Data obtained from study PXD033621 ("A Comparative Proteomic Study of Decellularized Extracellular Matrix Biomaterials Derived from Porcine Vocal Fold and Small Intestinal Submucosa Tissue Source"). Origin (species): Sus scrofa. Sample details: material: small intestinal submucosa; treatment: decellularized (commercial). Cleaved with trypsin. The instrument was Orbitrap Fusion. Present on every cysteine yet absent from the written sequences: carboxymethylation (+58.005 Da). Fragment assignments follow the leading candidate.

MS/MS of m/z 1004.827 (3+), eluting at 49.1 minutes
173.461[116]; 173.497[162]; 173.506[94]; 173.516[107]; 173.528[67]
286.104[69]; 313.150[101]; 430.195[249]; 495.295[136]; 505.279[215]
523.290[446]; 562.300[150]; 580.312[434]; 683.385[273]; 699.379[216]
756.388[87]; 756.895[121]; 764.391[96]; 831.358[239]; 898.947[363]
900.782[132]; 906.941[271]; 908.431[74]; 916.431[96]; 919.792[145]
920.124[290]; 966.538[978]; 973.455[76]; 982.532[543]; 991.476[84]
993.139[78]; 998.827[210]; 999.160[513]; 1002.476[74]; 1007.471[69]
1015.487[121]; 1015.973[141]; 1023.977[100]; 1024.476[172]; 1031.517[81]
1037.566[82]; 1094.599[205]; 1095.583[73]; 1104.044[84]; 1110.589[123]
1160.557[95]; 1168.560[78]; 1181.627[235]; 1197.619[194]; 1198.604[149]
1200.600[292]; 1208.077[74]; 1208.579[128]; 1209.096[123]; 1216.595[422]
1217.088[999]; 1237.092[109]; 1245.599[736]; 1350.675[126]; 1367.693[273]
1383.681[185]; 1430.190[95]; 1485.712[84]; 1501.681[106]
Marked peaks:
699.379,y7
982.532,y10 +P(ox)GL
1110.589,y12 +GA
1197.619,y13 +S
1383.681,y15 +GE
756.388,y16²⁺ +K
898.947,y19²⁺ +P(ox)GD
991.476,y21²⁺ +GQ
1104.044,y24²⁺ +GPA
1160.557,y25²⁺ +P(ox)
1217.088,y26²⁺ +P(ox)
1245.599,y27²⁺ +G
1350.675,y29²⁺ +PI
919.792,y30³⁺ +G
313.150,b4
523.290,b6 +PI
580.312,b7 +G
1031.517,b12
1216.595,b14 +GQ
1501.681,b17 +P(ox)GD
908.431,b20²⁺ +KGE
1015.973,b23²⁺ +SGA
1208.077,y26-H2O²⁺
1208.579,y26-NH3²⁺
1237.092,y27-NH3²⁺
505.279,b6-H2O
562.300,b7-H2O
1198.604,b14-H2O
1007.471,b23-NH3²⁺
495.295,a6
998.827,parent-H2O³⁺
999.160,parent-NH3³⁺
286.104,int. P(ox)GD
430.195,int. DKGE
756.895,y16²⁺ 13C
920.124,y30³⁺ 13C
Assignment: GPTGPIGP(ox)P(ox)GPAGQP(ox)GDKGESGAP(ox)GLP(ox)GIAGP(ox)R
P(correct): 30%
Lower-ranked matches: GPTGPIGPP(ox)GP(ox)AGQP(ox)GDKGESGAP(ox)GLP(ox)GIAGP(ox)R (prob. 5%)